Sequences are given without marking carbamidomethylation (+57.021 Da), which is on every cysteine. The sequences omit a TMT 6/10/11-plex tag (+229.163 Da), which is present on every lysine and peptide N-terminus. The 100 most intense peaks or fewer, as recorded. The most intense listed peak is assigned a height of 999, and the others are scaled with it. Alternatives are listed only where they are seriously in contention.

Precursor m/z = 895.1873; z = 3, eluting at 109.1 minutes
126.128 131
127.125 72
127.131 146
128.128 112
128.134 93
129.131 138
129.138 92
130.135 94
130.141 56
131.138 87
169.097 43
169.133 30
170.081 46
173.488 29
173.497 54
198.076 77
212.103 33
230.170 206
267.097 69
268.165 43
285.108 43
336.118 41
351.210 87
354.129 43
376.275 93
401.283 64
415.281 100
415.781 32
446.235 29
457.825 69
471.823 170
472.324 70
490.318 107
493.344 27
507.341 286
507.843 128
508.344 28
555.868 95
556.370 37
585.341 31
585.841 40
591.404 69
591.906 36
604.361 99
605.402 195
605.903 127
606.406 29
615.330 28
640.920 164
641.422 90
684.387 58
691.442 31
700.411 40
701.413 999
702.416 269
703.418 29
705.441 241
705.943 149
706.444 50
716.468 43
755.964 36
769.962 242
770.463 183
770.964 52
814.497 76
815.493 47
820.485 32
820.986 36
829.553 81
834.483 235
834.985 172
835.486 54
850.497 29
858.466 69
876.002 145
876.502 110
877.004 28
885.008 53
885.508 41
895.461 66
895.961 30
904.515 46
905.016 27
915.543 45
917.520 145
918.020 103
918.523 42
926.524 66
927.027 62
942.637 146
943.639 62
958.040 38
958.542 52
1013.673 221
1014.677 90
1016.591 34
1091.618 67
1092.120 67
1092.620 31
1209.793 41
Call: EKLIAPVAEEETTIPNNK, probability 99%
PTMs: only the fixed ones; Molecular formula: C111[13C]12H206N25[15N]3O37; Precursor error: -0.4 ppm; Intensity explained: 80%; Bond coverage: 16 of 17; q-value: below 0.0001; Order not fixed by the main ion series: E1-K2
Peak assignments:
| m/z | ion |
|---|---|
| 126.128 | reporter |
| 127.125 | reporter |
| 127.131 | reporter |
| 128.128 | reporter |
| 128.134 | reporter |
| 129.131 | reporter |
| 129.138 | reporter |
| 130.135 | reporter |
| 130.141 | reporter |
| 131.138 | reporter |
| 169.097 | internal-AP |
| 212.103 | internal-PN |
| 230.170 | whole tag |
| 268.165 | internal-APV |
| 351.210 | y4++ |
| 376.275 | y1+ |
| 415.281 | b3++ |
| 415.781 | b3++ isotope |
| 471.823 | b4++ |
| 472.324 | b4++ isotope |
| 490.318 | y2+ |
| 507.341 | b5++ |
| 507.843 | b5++ isotope |
| 508.344 | b5++ 2nd isotope |
| 555.868 | b6++ |
| 556.370 | b6++ isotope |
| 604.361 | y3+ |
| 605.402 | b7++ |
| 605.903 | b7++ isotope |
| 606.406 | b7++ 2nd isotope |
| 640.920 | b8++ |
| 641.422 | b8++ isotope |
| 684.387 | y4-NH3+ |
| 701.413 | y4+ |
| 702.416 | y4+ isotope |
| 703.418 | y4+ 2nd isotope |
| 705.441 | b9++ |
| 705.943 | b9++ isotope |
| 706.444 | b9++ 2nd isotope |
| 716.468 | b2+ |
| 769.962 | b10++ |
| 770.463 | b10++ isotope |
| 770.964 | b10++ 2nd isotope |
| 814.497 | y5+ |
| 815.493 | y5+ isotope |
| 829.553 | b3+ |
| 834.483 | b11++ |
| 834.985 | b11++ isotope |
| 835.486 | b11++ 2nd isotope |
| 876.002 | b12-H2O++ |
| 876.502 | b12-H2O++ isotope |
| 877.004 | b12-H2O++ 2nd isotope |
| 885.008 | b12++ |
| 885.508 | b12++ isotope |
| 915.543 | y6+ |
| 926.524 | b13-H2O++ |
| 927.027 | b13-H2O++ isotope |
| 942.637 | b4+ |
| 943.639 | b4+ isotope |
| 1013.673 | b5+ |
| 1014.677 | b5+ isotope |
| 1016.591 | y7+ |
| 1209.793 | b7+ |

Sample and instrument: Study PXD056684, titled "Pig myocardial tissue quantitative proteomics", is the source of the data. Sample from Sus scrofa domesticus. Sample conditions: strain: Large White; material: myocardial tissue. enzyme=trypsin. MS instrument: Orbitrap Fusion | fragmentation: HCD.